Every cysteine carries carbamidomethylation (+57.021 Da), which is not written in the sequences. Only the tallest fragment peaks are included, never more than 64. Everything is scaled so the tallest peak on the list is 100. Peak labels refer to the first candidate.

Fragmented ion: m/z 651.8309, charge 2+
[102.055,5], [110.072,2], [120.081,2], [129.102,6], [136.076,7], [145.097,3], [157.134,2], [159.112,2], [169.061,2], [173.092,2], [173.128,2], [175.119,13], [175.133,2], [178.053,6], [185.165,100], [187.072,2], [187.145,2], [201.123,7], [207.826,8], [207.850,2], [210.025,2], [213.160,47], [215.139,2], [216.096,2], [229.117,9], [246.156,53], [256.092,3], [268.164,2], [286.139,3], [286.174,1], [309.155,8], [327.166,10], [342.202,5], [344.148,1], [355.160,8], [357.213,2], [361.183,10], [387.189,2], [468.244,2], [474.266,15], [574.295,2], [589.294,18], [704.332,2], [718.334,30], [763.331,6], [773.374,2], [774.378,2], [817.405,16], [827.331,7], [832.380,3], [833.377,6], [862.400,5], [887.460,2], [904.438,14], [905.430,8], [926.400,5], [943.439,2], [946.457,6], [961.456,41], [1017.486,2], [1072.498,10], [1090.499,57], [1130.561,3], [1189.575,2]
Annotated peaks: immonium E (102.055); int(EG-18) (169.061); y1 (175.119); a2 (185.165); int(EG) (187.072); int(VE-28) (201.123); b2 (213.160); int(VE) (229.117); y2 (246.156); int(VEG) (286.139); b3 (342.202); int(VED) (344.148); y3 (361.183); b5-18 (468.244); y4 (474.266); y5 (589.294); y6 (718.334); y7 (817.405); y8 (904.438); y9-18 (943.439); y9 (961.456); y10-18 (1072.498); y10 (1090.499); y11 (1189.575)
Proposed peptide: LVEGSVEDIDAR
Confidence in the match: 0.99
Modifications: none | Calculated mass: 1301.6463 Da | Precursor mass error: +0.7 ppm | Explained intensity: 76% | From protein: DNA topoisomerase 1 (topA, A0A9R0P769) | Position in protein: 626-637 | Measured neutral mass: 1301.647 Da

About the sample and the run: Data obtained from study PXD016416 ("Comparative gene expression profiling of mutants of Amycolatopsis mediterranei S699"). The sample is from Amycolatopsis mediterranei S699. Experimental condition: material: cells. Digestion protease: trypsin. The instrument used was Q Exactive.